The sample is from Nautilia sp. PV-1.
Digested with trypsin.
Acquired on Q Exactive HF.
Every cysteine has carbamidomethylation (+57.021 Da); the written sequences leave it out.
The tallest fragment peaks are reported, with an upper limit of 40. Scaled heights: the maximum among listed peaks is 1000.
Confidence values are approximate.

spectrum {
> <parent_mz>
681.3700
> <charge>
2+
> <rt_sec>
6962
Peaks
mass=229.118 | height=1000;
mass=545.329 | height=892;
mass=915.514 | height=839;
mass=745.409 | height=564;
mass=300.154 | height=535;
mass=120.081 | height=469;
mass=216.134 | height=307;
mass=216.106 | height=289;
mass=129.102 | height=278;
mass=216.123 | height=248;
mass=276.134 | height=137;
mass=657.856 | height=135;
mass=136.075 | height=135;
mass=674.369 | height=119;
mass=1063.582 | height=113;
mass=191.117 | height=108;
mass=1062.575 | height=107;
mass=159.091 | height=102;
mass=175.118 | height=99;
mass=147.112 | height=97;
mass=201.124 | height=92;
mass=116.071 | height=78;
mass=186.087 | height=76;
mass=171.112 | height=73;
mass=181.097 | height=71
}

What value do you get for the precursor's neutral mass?
Mass (neutral) 1360.725 Da, computed as (m/z − 1.00728) × 2.

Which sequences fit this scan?
LDAFGLAEPTVTK
Confidence: near certain

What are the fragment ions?
120.08: F immonium
129.10: y1-18
147.11: y1
171.11: internal-GL
201.12: a2
229.12: b2
276.13: internal-AFG
300.15: b3
545.33: y5
674.37: y6
745.41: y7
915.51: y9
1062.58: y10
1063.58: y10 isotope